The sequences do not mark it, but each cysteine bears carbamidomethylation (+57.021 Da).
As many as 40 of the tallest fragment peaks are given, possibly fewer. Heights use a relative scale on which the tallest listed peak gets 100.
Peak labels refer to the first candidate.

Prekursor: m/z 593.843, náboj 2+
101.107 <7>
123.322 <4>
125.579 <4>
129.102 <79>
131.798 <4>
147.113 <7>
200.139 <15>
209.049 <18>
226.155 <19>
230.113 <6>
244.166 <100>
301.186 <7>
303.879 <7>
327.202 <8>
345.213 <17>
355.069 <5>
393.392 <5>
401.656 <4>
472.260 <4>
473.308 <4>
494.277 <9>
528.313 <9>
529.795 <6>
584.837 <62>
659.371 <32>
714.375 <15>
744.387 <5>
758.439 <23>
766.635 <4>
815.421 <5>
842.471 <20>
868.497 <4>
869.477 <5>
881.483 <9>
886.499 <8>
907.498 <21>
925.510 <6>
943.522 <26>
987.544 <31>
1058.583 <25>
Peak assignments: y1 +K (147.113); y2 +P (244.166); y3 +T (345.213); y4 +K (473.308); y6 +GE (659.371); y7 +V (758.439); y8 +Q (886.499); y9 +T (987.544); y9^2 (494.277); y10 +A (1058.583); y10^2 (529.795); b2 +KA (200.139); b3 +T (301.186); b5 +QV (528.313); b7 +GE (714.375); b8 +K (842.471); b9 +T (943.522); b9^2 (472.260); y1-H2O (129.102); y2-H2O (226.155); y3-H2O (327.202); y8-NH3 (869.477); b9-H2O (925.510); a1 (101.107); precursor-H2O^2 (584.837); internal TQ (230.113)
Assignment: KATQVGEKTPK
Reliability: 0.99
PTMs: none
Molecular formula: C51H91N15O17
Calculated monoisotopic mass: 1185.6717 Da
Bond coverage: 9 of 10
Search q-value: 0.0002
Source protein: Vasodilator-stimulated phosphoprotein (VASP, P50552)
Location: 276-286
Precursor neutral mass: 1185.671 Da
Order not shown by the fragments: G6-E7

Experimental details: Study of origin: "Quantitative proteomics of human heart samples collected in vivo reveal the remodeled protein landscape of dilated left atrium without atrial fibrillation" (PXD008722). Species of origin: Homo sapiens. Sample details: material: right atrium biopsy; clinical group: mitral valve regurgitation; fraction: 7. Protein digestion was performed with trypsin. The instrument was Q Exactive, and the fragmentation method was HCD.